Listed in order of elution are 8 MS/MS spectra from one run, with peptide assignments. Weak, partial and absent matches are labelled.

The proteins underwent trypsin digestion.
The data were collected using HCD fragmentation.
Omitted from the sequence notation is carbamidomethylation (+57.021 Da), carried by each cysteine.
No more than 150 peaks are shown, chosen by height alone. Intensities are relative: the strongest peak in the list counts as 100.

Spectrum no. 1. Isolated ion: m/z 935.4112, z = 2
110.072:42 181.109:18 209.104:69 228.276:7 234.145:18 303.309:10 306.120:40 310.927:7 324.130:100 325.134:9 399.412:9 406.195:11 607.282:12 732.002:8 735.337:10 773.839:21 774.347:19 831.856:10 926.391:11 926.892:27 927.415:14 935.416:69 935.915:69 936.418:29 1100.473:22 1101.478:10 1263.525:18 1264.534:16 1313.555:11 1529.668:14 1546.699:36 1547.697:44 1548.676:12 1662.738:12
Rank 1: HADPSVYGGNHNNTGDSK (confidence 90%)
Elemental formula: C76H112N26O30; Theoretical neutral mass: 1868.8038 Da; Precursor error: +2.2 ppm; Matched intensity: 88%
Fragment annotation:
234.145: y2 +SK
406.195: y4 +GD
735.337: y7 +NNT
1100.473: y11
1263.525: y12 +Y
1546.699: y15 +PSV
773.839: y15(2+)
209.104: b2 +HA
324.130: b3 +D
607.282: b6 +PSV
1529.668: y15-NH3
306.120: b3-H2O
181.109: a2
926.391: precursor-H2O(2+)
926.892: precursor-NH3(2+)
935.416: precursor(2+)
110.072: immonium H
325.134: b3+i
774.347: y15(2+)+i
935.915: precursor(2+)+i
936.418: precursor(2+)+2i
1101.478: y11+i
1264.534: y12+i
1547.697: y15+i

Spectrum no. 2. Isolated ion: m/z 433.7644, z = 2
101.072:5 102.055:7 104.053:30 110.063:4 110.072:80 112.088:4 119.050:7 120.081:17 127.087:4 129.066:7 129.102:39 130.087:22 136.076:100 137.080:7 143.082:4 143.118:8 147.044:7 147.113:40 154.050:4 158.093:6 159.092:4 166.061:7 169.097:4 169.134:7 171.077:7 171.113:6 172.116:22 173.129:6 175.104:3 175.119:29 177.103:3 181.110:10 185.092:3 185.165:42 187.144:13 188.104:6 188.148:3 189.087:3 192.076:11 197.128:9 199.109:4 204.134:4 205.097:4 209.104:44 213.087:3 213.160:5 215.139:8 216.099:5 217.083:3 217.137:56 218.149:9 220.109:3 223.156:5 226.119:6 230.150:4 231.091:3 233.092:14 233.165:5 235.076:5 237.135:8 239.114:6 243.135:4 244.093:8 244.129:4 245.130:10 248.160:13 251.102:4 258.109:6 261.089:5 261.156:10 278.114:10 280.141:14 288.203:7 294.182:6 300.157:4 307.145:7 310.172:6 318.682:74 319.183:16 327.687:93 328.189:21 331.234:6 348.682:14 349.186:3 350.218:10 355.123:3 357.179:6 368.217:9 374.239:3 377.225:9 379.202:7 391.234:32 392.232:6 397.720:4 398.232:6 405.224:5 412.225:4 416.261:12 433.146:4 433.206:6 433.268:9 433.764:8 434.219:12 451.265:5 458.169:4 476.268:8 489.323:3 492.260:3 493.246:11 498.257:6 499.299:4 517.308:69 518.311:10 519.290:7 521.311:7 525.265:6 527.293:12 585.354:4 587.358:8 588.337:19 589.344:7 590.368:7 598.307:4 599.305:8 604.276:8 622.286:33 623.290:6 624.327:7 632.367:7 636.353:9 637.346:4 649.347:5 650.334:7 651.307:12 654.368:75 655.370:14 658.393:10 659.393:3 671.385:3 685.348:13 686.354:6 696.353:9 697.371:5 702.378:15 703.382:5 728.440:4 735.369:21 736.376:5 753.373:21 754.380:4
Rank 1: HLVTQLR (confidence 40%)
Fragment annotation:
175.119: y1 +R
288.203: y2 +L
416.261: y3 +Q
517.308: y4 +T
350.218: b3 +HLV
451.265: b4 +T
158.093: y1-NH3
499.299: y4-H2O
223.156: a2
433.764: precursor(2+)
101.072: immonium Q
110.072: immonium H
112.088: immonium R-NH3
518.311: y4+i
Probably co-isolated: AHAPVPFK, 2+, precursor 433.75. Ions: y1 147.113, b2 209.104, b3 280.141, y2 294.182, y3 391.234, y5 587.358, y6 658.393

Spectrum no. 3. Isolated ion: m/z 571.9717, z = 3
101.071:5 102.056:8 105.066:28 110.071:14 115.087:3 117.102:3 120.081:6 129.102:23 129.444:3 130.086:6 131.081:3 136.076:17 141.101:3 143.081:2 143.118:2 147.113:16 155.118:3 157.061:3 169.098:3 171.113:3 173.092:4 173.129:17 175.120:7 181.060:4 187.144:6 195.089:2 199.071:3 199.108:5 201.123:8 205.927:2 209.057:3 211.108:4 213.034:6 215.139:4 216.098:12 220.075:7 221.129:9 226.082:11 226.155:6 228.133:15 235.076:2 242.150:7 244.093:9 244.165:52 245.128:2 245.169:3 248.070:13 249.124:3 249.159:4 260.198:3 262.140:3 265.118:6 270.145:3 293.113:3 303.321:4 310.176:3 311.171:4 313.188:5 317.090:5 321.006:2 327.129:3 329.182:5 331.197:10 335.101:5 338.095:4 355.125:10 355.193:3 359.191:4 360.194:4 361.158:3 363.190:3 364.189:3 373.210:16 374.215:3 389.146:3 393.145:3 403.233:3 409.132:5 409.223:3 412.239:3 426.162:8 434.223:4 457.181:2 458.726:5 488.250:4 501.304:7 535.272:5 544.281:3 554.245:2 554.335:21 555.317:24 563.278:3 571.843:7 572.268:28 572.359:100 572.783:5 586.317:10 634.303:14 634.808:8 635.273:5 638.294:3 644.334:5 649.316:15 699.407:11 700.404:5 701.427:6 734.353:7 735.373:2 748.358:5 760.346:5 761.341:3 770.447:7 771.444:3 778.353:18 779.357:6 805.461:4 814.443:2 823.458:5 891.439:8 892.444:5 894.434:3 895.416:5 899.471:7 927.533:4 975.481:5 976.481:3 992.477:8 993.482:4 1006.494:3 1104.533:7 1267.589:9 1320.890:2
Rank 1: VQKPTPATLENTATDK (confidence 99%)
Elemental formula: C73H124N20O27; Theoretical neutral mass: 1712.8945 Da; Precursor error: -0.7 ppm; Matched intensity: 22%
Fragment annotation:
147.113: y1 +K
262.140: y2 +D
363.190: y3 +T
434.223: y4 +A
535.272: y5 +T
649.316: y6 +N
778.353: y7 +E
891.439: y8 +L
992.477: y9 +T
228.133: b2 +VQ
554.335: b5 +KPT
823.458: b8 +PAT
412.239: b8(2+)
129.102: y1-H2O
130.086: y1-NH3
173.092: y3-H2O(2+)
760.346: y7-H2O
975.481: y9-NH3
735.373: y14-NH3(2+)
211.108: b2-NH3
805.461: b8-H2O
403.233: b8-H2O(2+)
270.145: int. TPA
101.071: immonium Q
102.056: immonium E
779.357: y7+i
892.444: y8+i
976.481: y9-NH3+i
993.482: y9+i
Probably co-isolated: SCSIYENCSIKPEK, 3+, precursor 572.26. Ions: b2 248.070, b3 335.101, y3 373.210, y4 501.304, y9 1104.533

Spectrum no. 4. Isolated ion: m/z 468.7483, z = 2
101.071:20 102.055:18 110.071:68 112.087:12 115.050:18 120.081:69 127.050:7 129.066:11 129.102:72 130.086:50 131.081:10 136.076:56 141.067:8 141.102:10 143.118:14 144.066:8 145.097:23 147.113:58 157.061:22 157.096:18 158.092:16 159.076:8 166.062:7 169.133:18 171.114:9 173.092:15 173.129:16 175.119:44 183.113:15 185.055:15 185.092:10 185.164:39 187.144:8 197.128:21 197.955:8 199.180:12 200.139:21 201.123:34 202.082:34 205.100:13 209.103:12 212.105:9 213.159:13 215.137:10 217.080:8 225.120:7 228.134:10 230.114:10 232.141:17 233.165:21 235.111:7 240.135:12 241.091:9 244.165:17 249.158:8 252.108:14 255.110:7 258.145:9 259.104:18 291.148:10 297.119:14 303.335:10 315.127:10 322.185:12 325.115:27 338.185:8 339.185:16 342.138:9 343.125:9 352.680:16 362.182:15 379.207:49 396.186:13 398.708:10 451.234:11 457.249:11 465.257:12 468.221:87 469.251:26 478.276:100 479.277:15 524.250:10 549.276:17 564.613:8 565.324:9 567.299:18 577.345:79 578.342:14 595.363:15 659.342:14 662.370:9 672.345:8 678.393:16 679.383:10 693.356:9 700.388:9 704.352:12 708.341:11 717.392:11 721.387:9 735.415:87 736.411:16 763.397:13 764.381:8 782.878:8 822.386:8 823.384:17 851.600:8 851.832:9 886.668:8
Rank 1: SNGTVVFGR (confidence 99%)
Elemental formula: C40H65N13O13; Theoretical neutral mass: 935.4825 Da; Precursor error: -0.5 ppm; Matched intensity: 31%
Fragment annotation:
175.119: y1 +R
232.141: y2 +G
379.207: y3 +F
478.276: y4 +V
577.345: y5 +V
678.393: y6 +T
735.415: y7 +G
202.082: b2 +SN
259.104: b3 +G
158.092: y1-NH3
362.182: y3-NH3
185.055: b2-NH3
241.091: b3-H2O
342.138: b4-H2O
343.125: b4-NH3
240.135: int. GTV-H2O
258.145: int. GTV
112.087: immonium R-NH3
120.081: immonium F
479.277: y4+i
736.411: y7+i

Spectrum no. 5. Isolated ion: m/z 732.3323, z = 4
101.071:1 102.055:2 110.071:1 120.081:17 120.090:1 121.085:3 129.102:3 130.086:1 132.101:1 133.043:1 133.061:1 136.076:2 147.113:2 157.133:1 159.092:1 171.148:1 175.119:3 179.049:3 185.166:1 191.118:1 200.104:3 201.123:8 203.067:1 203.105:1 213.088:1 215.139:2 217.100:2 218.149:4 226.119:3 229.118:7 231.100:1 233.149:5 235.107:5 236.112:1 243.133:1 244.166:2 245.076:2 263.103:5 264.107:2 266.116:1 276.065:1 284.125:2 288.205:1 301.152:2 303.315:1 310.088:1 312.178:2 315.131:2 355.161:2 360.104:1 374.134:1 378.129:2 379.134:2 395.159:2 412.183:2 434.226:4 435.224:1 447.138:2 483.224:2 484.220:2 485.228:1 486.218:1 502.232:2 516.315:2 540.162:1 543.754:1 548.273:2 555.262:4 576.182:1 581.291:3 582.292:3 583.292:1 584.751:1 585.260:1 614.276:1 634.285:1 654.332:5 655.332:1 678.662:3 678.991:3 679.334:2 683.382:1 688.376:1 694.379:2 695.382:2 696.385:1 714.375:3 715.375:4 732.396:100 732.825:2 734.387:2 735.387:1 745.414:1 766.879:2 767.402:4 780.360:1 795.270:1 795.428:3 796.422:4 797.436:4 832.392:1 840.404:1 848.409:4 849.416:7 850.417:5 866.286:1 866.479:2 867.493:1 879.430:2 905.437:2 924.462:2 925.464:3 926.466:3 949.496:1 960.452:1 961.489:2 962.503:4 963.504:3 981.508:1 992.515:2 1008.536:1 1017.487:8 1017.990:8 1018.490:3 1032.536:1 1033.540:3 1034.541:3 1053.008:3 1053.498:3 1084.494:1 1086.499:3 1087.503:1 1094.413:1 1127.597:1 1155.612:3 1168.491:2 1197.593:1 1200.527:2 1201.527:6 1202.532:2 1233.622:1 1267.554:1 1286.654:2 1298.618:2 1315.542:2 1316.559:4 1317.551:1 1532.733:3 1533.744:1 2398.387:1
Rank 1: VESDEDFAPQEFPHTDTDVIVNEHR (confidence 99%)
Elemental formula: C126H184N34O47; Theoretical neutral mass: 2925.3053 Da; Precursor error: -1.8 ppm; Matched intensity: 25%
Fragment annotation:
175.119: y1 +R
312.178: y2 +H
555.262: y4 +NE
654.332: y5 +V
767.402: y6 +I
866.479: y7 +V
981.508: y8 +D
1197.593: y10 +DT
1298.618: y11 +T
1532.733: y13 +PH
766.879: y13(2+)
840.404: y14(2+) +F
1017.487: y17(2+) +PQE
678.662: y17(3+)
1053.008: y18(2+) +A
229.118: b2 +VE
960.452: y16-NH3(2+)
201.123: a2
355.161: int. PQE
360.104: int. DED
447.138: int. SDED
502.232: int. PQEF
101.071: immonium Q
102.055: immonium E
110.071: immonium H
120.081: immonium F
121.085: immonium F+i
655.332: y5+i
678.991: y17(3+)+i
1017.990: y17(2+)+i
1018.490: y17(2+)+2i
1533.744: y13+i
Probably co-isolated: FDDCETLFSEAK, 2+, precursor 731.31. Ions: y1 147.113, y2 218.149, b2 263.103, b3 378.129, y4 434.226, y5 581.291, y6 694.379, y7 795.428, y8 924.462, y9 1084.494

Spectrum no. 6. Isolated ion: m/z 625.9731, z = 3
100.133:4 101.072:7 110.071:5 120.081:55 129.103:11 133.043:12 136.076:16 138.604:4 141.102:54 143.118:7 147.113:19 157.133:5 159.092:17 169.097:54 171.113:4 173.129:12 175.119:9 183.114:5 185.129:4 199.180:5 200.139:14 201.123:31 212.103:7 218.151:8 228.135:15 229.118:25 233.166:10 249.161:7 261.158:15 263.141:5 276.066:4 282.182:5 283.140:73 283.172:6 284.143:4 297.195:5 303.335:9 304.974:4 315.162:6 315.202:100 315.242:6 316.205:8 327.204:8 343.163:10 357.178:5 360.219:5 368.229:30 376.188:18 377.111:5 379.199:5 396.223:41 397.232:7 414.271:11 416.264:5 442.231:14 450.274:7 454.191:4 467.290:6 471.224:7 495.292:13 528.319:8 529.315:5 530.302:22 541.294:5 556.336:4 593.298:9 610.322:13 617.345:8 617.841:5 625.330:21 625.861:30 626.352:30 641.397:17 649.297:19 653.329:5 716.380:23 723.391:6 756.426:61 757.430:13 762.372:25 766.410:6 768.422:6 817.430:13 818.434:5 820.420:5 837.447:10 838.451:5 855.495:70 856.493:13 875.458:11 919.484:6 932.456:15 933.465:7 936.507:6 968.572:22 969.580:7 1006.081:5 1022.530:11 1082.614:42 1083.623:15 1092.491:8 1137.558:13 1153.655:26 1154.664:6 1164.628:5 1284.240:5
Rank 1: DLQNLSICDTWNQLR (confidence 90%)
Elemental formula: C79H126N24O27S; Theoretical neutral mass: 1874.8945 Da; Precursor error: +1.6 ppm; Matched intensity: 15%
Fragment annotation:
175.119: y1 +R
416.264: y3 +QL
530.302: y4 +N
716.380: y5 +W
817.430: y6 +T
932.456: y7 +D
1092.491: y8 +C
229.118: b2 +DL
357.178: b3 +Q
471.224: b4 +N
454.191: b4-NH3
653.329: b6-H2O
766.410: b7-H2O
201.123: a2
101.072: immonium Q
133.043: immonium C(cam)
159.092: immonium W
818.434: y6+i
933.465: y7+i

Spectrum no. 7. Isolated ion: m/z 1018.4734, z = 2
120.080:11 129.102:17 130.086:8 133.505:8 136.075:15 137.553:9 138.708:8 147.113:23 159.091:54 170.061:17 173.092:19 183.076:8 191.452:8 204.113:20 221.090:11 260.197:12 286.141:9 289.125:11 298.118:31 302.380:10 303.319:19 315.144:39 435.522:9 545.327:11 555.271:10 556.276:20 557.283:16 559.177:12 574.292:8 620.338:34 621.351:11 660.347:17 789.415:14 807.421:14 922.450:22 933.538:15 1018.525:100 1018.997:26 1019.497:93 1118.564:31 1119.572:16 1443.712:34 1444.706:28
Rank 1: WQYDPNNPVDFDGLDIK (confidence 99%)
Elemental formula: C93H130N22O30; Theoretical neutral mass: 2034.9323 Da; Precursor error: -0.0 ppm; Matched intensity: 45%
Fragment annotation:
147.113: y1 +K
260.197: y2 +I
545.327: y5 +GLD
660.347: y6 +D
807.421: y7 +F
922.450: y8 +D
1118.564: y10 +PV
1443.712: y13 +PNN
315.144: b2 +WQ
129.102: y1-H2O
130.086: y1-NH3
789.415: y7-H2O
298.118: b2-NH3
286.141: int. DGL
120.080: immonium F
136.075: immonium Y
159.091: immonium W
1119.572: y10+i
1444.706: y13+i

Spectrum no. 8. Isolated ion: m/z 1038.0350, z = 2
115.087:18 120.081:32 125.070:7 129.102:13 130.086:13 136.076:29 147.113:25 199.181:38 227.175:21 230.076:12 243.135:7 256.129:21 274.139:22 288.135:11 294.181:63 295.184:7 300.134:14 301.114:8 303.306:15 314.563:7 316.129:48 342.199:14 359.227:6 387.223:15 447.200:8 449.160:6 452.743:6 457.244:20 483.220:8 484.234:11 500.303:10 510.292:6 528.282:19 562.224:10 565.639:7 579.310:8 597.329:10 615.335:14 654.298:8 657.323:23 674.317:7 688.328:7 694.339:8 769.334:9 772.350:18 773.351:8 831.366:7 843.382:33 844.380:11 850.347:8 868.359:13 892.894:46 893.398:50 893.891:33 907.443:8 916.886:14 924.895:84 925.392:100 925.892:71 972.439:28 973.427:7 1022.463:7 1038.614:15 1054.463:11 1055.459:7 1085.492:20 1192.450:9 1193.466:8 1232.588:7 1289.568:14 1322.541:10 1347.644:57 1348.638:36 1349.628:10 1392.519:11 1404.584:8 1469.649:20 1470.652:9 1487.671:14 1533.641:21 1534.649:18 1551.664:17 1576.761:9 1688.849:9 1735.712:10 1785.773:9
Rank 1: SSVILDLPLDDNVDAVDFK (confidence 99%)
Elemental formula: C92H147N21O33; Theoretical neutral mass: 2074.0470 Da; Precursor error: +4.1 ppm; Matched intensity: 26%
Fragment annotation:
147.113: y1 +K
294.181: y2 +F
579.310: y5 +AVD
694.339: y6 +D
907.443: y8 +NV
1022.463: y9 +D
1347.644: y12 +PLD
674.317: y12(2+)
1688.849: y15 +LDL
274.139: b3 +SSV
387.223: b4 +I
500.303: b5 +L
615.335: b6 +D
129.102: y1-H2O
130.086: y1-NH3
1232.588: y11-H2O
256.129: b3-H2O
597.329: b6-H2O
359.227: a4
342.199: int. ILD
120.081: immonium F
295.184: y2+i
1348.638: y12+i